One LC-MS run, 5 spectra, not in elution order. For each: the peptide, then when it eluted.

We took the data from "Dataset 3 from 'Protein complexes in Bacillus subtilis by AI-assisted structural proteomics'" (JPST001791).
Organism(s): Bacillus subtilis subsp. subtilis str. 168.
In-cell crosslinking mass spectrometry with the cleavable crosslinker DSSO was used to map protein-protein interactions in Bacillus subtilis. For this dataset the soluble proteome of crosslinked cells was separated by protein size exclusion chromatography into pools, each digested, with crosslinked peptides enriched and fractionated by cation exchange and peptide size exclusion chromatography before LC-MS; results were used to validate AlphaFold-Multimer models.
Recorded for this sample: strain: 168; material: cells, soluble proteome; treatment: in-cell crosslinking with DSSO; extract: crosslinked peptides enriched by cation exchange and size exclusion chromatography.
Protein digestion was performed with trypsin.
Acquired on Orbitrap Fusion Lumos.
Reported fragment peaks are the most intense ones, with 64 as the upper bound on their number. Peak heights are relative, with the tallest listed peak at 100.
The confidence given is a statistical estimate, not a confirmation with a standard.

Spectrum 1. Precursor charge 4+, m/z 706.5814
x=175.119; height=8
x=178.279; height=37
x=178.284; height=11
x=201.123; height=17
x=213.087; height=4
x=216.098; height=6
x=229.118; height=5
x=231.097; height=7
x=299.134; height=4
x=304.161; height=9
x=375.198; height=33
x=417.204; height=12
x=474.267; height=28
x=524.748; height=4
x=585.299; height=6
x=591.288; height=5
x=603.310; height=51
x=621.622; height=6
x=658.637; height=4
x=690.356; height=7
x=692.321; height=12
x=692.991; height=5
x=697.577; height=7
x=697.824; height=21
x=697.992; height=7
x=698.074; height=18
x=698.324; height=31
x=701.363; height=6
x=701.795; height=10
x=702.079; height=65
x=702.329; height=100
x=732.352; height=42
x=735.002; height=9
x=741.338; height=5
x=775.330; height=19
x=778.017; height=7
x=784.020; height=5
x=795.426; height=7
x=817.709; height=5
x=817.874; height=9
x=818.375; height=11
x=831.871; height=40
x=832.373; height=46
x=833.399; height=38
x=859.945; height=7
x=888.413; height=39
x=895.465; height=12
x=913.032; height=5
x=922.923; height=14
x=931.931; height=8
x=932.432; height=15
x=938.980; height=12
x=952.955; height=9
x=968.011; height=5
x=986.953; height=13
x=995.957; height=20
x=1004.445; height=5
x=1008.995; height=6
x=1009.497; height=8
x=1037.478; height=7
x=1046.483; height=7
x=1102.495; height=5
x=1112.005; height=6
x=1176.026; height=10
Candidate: DITFHQFDGGHM[Oxidation]FLLSQTEEVAER [confident, 99%]
Marked peaks: 175.119 y1 | 304.161 y2 | 375.198 y3 | 474.267 y4 | 603.310 y5 | 732.352 y6 | 833.399 y7 | 417.204 y7^2 | 524.748 y9^2 | 229.118 b2 | 1004.445 b8 | 701.795 b12^2 | 775.330 b13^2 | 831.871 b14^2 | 888.413 b15^2 | 931.931 b16^2 | 621.622 b16^3 | 995.957 b17^2 | 1046.483 b18^2 | 697.992 b18^3 | 784.020 b20^3 | 585.299 y5-H2O | 922.923 b16-H2O^2 | 986.953 b17-H2O^2 | 1037.478 b18-H2O^2 | 1102.495 b19-NH3^2 | 201.123 a2 | 702.079 prec-H2O^4 | 702.329 prec-NH3^4 | 213.087 int TE-H2O | 216.098 int SQ | 231.097 int TE | 832.373 b14^2 M+1 | 932.432 b16^2 M+1
RT (min): 64.8

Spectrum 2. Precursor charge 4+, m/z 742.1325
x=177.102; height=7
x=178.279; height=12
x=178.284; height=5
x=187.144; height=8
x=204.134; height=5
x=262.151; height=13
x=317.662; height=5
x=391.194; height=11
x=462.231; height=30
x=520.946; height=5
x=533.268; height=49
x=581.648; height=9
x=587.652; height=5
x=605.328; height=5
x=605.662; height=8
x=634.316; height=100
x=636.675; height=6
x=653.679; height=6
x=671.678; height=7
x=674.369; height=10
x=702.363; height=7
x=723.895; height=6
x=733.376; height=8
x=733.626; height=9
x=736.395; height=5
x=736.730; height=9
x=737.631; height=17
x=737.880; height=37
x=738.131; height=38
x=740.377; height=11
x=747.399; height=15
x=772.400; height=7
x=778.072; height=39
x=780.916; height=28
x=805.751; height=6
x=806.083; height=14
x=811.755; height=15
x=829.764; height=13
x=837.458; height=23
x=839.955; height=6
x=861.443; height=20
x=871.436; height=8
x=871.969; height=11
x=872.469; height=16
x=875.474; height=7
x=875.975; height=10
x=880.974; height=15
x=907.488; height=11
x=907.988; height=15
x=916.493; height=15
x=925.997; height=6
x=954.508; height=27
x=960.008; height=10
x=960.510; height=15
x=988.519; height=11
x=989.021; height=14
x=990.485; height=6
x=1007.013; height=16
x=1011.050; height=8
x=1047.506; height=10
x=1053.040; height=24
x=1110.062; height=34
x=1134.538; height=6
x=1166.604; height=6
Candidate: LGAVQNRLEHTINNLSASGENLTAAESR [confident, 99%]
Marked peaks: 262.151 y2 | 391.194 y3 | 462.231 y4 | 533.268 y5 | 634.316 y6 | 317.662 y6^2 | 747.399 y7 | 861.443 y8 | 990.485 y9 | 1047.506 y10 | 1134.538 y11 | 723.895 b13^2 | 780.916 b14^2 | 520.946 b14^3 | 837.458 b15^2 | 880.974 b16^2 | 587.652 b16^3 | 916.493 b17^2 | 960.008 b18^2 | 988.519 b19^2 | 1053.040 b20^2 | 702.363 b20^3 | 1110.062 b21^2 | 740.377 b21^3 | 1166.604 b22^2 | 778.072 b22^3 | 811.755 b23^3 | 772.400 b14-NH3^2 | 871.969 b16-H2O^2 | 907.488 b17-H2O^2 | 907.988 b17-NH3^2 | 737.631 prec-H2O^4 | 737.880 prec-NH3^4 | 738.131 prec-NH3^4 M+1 | 872.469 b16-H2O^2 M+1 | 960.510 b18^2 M+1 | 989.021 b19^2 M+1
RT (min): 51.9

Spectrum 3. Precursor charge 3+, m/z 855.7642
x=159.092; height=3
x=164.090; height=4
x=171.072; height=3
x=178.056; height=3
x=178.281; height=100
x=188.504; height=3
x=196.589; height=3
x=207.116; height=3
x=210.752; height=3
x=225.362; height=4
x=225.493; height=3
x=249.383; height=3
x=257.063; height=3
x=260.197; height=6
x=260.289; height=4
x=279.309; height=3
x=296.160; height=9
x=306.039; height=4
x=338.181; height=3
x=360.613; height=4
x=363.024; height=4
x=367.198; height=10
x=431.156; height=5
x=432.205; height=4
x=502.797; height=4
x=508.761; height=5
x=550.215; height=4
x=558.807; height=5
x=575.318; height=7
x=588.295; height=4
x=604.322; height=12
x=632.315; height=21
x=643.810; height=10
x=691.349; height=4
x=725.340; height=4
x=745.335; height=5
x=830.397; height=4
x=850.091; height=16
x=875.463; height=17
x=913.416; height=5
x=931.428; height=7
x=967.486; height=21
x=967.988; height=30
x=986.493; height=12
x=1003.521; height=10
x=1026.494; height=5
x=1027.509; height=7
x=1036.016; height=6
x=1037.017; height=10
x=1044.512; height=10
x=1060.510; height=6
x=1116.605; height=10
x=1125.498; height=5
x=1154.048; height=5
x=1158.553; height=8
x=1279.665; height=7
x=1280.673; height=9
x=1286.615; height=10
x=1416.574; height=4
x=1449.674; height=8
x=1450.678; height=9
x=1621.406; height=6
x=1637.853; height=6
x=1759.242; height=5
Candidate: [Gln->pyro-Glu]-QLAAQHPDSINQYIQGKDEWIK [confident, 99%]
Marked peaks: 260.197 y2 | 575.318 y4 | 875.463 y7 | 1003.521 y8 | 1116.605 y9 | 558.807 y9^2 | 1279.665 y10 | 967.486 y16^2 | 1036.016 y17^2 | 296.160 b3 | 367.198 b4 | 632.315 b6 | 931.428 b9 | 1044.512 b10 | 1158.553 b11 | 1286.615 b12 | 643.810 b12^2 | 1449.674 b13 | 725.340 b13^2 | 1060.510 b19^2 | 986.493 y8-NH3 | 1027.509 y17-NH3^2 | 207.116 b2-H2O | 913.416 b9-H2O | 1026.494 b10-H2O | 604.322 a6 | 850.091 prec-NH3^3 | 431.156 int DEW | 159.092 imm W | 967.988 y16^2 M+1 | 1280.673 y10 M+1 | 1450.678 b13 M+1
RT (min): 62.6

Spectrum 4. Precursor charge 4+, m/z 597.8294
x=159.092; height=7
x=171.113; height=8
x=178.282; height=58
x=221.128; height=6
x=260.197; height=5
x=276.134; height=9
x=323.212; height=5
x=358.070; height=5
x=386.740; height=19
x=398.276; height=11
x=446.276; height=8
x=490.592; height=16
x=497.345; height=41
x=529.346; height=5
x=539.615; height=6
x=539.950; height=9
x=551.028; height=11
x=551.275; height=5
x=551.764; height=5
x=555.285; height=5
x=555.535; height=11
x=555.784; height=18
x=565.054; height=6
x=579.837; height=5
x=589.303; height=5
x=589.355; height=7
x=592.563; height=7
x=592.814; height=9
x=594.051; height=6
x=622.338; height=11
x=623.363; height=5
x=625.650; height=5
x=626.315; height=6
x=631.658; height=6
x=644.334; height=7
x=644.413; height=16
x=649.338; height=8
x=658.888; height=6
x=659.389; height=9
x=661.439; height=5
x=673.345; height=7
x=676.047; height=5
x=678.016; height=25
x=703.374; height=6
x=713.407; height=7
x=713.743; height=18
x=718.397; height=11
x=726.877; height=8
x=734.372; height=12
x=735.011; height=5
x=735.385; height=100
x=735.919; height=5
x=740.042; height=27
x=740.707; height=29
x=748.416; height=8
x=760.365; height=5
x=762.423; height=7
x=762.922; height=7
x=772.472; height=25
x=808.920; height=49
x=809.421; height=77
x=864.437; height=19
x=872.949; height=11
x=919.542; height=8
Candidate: KVGIVFQFPEHQLFEETVLK [confident, 99%]
Marked peaks: 260.197 y2 | 589.355 y5 | 718.397 y6 | 622.338 y10^2 | 735.385 y12^2 | 490.592 y12^3 | 808.920 y13^2 | 539.615 y13^3 | 872.949 y14^2 | 398.276 b4 | 497.345 b5 | 644.413 b6 | 772.472 b7 | 386.740 b7^2 | 919.542 b8 | 762.423 b13^2 | 726.877 y12-NH3^2 | 864.437 y14-NH3^2 | 171.113 int GI | 276.134 int FQ | 539.950 y13^3 M+1 | 762.922 b13^2 M+1 | 809.421 y13^2 M+1
RT (min): 71.3

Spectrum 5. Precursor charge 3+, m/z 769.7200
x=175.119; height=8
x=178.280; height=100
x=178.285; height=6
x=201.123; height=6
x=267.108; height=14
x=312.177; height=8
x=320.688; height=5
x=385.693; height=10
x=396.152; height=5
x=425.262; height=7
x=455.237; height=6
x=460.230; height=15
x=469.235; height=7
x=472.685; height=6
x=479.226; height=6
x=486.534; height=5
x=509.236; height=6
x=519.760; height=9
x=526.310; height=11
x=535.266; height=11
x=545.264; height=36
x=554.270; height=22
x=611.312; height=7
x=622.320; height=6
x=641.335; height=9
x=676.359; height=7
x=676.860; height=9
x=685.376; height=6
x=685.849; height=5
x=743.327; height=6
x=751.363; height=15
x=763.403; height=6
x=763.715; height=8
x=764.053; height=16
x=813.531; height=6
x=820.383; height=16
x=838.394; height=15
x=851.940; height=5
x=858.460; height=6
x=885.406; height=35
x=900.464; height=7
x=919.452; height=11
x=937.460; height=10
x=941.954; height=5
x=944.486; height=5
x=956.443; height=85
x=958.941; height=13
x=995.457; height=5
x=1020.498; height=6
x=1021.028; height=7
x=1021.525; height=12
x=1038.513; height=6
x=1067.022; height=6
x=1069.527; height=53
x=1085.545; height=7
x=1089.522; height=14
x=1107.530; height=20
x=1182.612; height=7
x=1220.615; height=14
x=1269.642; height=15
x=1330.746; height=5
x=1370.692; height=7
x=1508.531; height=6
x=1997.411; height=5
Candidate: HEEILESVTSLLADEDTLHR [confident, 99%]
Marked peaks: 175.119 y1 | 312.177 y2 | 425.262 y3 | 526.310 y4 | 641.335 y5 | 385.693 y6^2 | 885.406 y7 | 956.443 y8 | 1069.527 y9 | 535.266 y9^2 | 1182.612 y10 | 1269.642 y11 | 1370.692 y12 | 685.849 y12^2 | 1021.028 y18^2 | 1085.545 y19^2 | 267.108 b2 | 396.152 b3 | 509.236 b4 | 622.320 b5 | 751.363 b6 | 838.394 b7 | 937.460 b8 | 469.235 b8^2 | 1038.513 b9 | 519.760 b9^2 | 676.359 b12^2 | 941.954 b17^2 | 1067.022 b19^2 | 820.383 b7-H2O | 919.452 b8-H2O | 460.230 b8-H2O^2 | 1020.498 b9-H2O | 1107.530 b10-H2O | 554.270 b10-H2O^2 | 1220.615 b11-H2O | 763.715 prec-H2O^3 | 201.123 int VT | 676.860 b12^2 M+1 | 764.053 prec-H2O^3 M+1 | 1021.525 y18^2 M+1
RT (min): 72.7